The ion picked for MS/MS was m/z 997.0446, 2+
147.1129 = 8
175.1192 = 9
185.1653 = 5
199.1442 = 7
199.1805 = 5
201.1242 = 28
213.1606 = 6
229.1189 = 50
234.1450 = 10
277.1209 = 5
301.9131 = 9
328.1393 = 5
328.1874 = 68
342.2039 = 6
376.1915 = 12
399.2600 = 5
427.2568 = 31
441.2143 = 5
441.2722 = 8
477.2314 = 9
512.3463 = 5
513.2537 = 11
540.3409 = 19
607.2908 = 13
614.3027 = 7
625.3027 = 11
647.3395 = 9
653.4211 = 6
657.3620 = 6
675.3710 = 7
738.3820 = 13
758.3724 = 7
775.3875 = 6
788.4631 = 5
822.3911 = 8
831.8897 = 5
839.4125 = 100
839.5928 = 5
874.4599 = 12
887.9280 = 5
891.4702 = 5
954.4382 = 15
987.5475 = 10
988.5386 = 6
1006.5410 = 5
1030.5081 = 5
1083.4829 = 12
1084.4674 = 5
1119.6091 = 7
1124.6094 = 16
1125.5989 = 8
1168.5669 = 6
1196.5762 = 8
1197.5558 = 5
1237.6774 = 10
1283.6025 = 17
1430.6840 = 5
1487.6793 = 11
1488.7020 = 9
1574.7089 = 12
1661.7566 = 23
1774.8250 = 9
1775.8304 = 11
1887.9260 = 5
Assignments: y1 +K (147.1129); y2 +S (234.1450); y5 +GAD (477.2314); y7 +GL (647.3395); y8 +Q (775.3875); y9 +V (874.4599); y10 +L (987.5475); y11 +H (1124.6094); y12 +I (1237.6774); b4 (441.2143); b9 (1006.5410); b10 +L (1119.6091); y8-NH3 (758.3724); b6-H2O (625.3027); b7-H2O (738.3820); precursor-NH3^2 (988.5386)
Candidate: C(+39.99)AILTTLIHLVQGLGADSK - 70%

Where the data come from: The sample analysed here came from Homo sapiens. Recorded for this sample: time: 7 h; method: label-free. Protein cleavage by trypsin. Fragmentation technique: HCD.